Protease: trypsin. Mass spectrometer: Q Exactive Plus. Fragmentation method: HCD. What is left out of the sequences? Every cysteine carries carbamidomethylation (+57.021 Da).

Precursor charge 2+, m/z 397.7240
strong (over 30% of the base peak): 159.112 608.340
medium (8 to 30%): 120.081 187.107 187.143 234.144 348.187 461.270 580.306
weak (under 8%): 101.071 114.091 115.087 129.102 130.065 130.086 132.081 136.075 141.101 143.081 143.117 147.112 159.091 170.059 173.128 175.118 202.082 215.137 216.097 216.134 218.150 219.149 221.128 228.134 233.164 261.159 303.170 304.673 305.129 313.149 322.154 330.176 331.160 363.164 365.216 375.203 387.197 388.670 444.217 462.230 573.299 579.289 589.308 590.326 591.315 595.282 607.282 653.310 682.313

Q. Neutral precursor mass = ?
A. The calculation (m/z − 1.00728) × 2 returns 793.433 Da.

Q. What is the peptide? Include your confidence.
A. SVFLNSK
Assignment confidence: high, 99%

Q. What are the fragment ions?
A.
147.112  y1
234.144  y2
348.187  y3
461.270  y4
608.340  y5
304.673  y5²⁺
187.107  b2
129.102  y1-H2O
130.086  y1-NH3
216.134  y2-H2O
330.176  y3-H2O
331.160  y3-NH3
590.326  y5-H2O
591.315  y5-NH3
159.112  a2
202.082  int. NS
228.134  int. LN
233.164  int. FL-CO
261.159  int. FL
375.203  int. FLN
462.230  int. FLNS
120.081  immonium F

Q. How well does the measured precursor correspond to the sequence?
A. Expected m/z 397.7240; deviation +0.1 ppm.

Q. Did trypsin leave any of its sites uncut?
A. None present.

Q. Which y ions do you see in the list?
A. y1, y2, y3, y4 and y5.

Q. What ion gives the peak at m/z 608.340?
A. That's y5 at m/z 608.340, in other words the last 5 residues (FLNSK), charge 1+.